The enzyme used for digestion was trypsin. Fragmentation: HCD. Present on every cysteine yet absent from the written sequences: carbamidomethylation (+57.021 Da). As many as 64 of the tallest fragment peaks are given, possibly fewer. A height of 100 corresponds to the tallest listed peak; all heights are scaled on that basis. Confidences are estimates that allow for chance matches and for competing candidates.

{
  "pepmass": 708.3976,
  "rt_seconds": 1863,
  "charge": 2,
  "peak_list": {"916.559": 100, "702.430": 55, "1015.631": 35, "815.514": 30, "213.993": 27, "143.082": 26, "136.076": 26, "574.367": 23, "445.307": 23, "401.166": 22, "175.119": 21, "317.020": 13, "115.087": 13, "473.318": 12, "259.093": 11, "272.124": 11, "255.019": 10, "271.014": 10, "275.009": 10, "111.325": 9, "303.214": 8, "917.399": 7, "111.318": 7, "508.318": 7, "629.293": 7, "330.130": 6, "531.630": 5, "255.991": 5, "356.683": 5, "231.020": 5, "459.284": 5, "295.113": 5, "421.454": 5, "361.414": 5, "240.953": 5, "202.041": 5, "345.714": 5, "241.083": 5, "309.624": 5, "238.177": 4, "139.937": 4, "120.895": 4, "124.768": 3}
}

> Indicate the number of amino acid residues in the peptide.
Its length is 13 residues.

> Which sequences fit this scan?
AAEEVTLQTGIKR (secure, 99%)

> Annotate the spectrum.
a2 (115.087); b2 (143.082); y1 (175.119); int(EE-H2O) (241.083); int(EE) (259.093); b3 (272.124); y2 (303.214); int(AEE) (330.130); b4 (401.166); y4 (473.318); y9++ (508.318); y5 (574.367); y6 (702.430); y7 (815.514); y8 (916.559); y9 (1015.631)

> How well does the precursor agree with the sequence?
The error is +1.9 ppm relative to the theoretical m/z of 708.3963.

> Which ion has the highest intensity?
You are looking at y8 at m/z 916.559, which corresponds to the last 8 residues (TLQTGIKR), charge 1+.

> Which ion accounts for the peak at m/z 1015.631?
mz=1015.631; ion=y9; description=the last 9 residues (VTLQTGIKR), charge 1+